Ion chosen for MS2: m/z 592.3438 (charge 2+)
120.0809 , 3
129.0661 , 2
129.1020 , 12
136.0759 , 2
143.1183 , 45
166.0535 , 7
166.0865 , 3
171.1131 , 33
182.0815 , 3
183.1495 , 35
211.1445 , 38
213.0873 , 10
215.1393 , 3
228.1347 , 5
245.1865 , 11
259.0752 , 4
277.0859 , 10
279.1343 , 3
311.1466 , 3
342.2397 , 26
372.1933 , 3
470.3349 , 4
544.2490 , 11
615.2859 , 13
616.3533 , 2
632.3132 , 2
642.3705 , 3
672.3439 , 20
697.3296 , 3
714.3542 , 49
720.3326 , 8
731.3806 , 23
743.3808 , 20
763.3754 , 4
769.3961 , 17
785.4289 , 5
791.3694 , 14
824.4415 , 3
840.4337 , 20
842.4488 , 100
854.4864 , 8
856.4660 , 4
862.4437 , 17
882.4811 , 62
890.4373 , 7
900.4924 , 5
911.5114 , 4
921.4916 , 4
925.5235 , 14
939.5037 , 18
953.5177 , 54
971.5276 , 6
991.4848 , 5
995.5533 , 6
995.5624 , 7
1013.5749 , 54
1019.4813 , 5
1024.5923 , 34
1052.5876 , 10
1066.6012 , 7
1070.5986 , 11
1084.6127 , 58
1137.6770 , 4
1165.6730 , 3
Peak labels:
245.19	y2
342.24	y3
470.33	y4
1013.57	y10
1084.61	y11
171.11	b2
228.13	b3
714.35	b8
842.45	b9
939.50	b10
1052.59	b11
995.56	y10-H2O
1066.60	y11-H2O
697.33	b8-NH3
824.44	b9-H2O
921.49	b10-H2O
143.12	a2
911.51	a10
1024.59	a11
129.07	int(AG)
183.15	int(PL-CO)
211.14	int(PL)
Interpretation: VAGGGRTDKPLL
ID confidence: 99%
Modifications: none | Molecular formula: C51H90N16O16 | Theoretical neutral mass: 1182.6721 Da | Precursor error: +0.8 ppm | Explained intensity: 56% | Bonds covered: 7 of 11 | Protein: Large ribosomal subunit protein uL2 (rpl-8, Q9XVF7) | Organism: Caenorhabditis elegans | Neutral mass: 1182.673 Da | Order not fixed by the main ion series: G4-D8

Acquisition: Sample origin: Caenorhabditis elegans. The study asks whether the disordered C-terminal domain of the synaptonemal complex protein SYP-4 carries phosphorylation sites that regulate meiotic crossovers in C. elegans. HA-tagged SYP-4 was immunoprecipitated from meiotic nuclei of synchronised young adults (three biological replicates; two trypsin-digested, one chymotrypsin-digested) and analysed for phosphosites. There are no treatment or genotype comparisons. Conditions of this sample: strain: syp-4::ha(ie29); gfp::cosa-1(meIs8); genotype: HA-tagged SYP-4, GFP-tagged COSA-1; material: meiotic nuclei from germline; time: young adult (48 hours after L1); medium: peptone-enriched nematode growth medium with E. coli OP50; treatment: bait: anti-HA antibody (SYP-4::HA); extract: anti-HA immunoprecipitation, in-gel digestion. enzyme=chymotrypsin.